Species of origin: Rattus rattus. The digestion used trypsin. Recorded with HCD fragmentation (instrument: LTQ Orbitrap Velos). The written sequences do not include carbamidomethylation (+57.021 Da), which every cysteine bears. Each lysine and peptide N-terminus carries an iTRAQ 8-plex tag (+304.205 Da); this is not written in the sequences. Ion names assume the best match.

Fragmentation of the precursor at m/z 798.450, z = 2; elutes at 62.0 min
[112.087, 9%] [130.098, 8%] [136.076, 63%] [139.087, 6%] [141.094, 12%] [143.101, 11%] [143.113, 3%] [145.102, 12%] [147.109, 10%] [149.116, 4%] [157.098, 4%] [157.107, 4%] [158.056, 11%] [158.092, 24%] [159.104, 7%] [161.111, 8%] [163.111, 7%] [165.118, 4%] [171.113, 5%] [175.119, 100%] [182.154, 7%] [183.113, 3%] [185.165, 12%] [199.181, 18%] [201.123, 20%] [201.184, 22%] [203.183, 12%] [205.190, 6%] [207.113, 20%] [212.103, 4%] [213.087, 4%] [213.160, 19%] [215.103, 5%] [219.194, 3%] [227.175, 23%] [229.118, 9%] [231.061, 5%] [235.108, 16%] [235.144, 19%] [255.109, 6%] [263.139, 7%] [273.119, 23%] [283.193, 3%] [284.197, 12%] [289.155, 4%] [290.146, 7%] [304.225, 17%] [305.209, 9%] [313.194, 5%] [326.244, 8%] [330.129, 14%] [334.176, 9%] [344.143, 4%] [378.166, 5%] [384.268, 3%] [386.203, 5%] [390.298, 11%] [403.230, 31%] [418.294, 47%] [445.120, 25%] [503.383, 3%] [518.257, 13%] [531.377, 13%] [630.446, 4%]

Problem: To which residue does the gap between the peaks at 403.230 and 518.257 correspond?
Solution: That is a gap of 115.027, so it matches aspartate (D) (residue mass 115.027).

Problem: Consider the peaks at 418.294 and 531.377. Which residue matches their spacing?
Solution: Difference 113.083, in line with leucine or isoleucine (L/I) (residue mass 113.084).

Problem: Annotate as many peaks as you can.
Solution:
- 175.12: y1
- 290.15: y2
- 403.23: y3
- 518.26: y4
- 418.29: b1
- 531.38: b2
- 630.45: b3
- 157.11: y1-18
- 158.09: y1-17
- 273.12: y2-17
- 386.20: y3-17
- 390.30: a1
- 503.38: a2
- 171.11: internal VA
- 185.17: internal IV-28
- 201.12: internal DL-28
- 207.11: internal AY-28
- 213.16: internal IV
- 215.10: internal VD
- 229.12: internal DL
- 231.06: internal DD
- 235.11: internal AY
- 235.14: internal YV-28
- 263.14: internal YV
- 284.20: internal IVA
- 330.13: internal VDD
- 334.18: internal VAY
- 344.14: internal DDL
- 378.17: internal YVD
- 112.09: immonium R-17
- 136.08: immonium Y
- 305.21: tag ion

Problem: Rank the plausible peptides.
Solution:
- LIVAYVDDLDR (secure)

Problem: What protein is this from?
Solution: Transcription elongation regulator 1 (Tcerg1, A0ABK0LU61, Rattus norvegicus), residues 1081 to 1091.

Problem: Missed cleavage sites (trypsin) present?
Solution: None present.

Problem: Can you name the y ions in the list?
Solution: y1, y2, y3 and y4.

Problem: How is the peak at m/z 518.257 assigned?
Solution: m/z 518.257 is assigned as y4, that is, the last 4 residues (DLDR), charge 1+.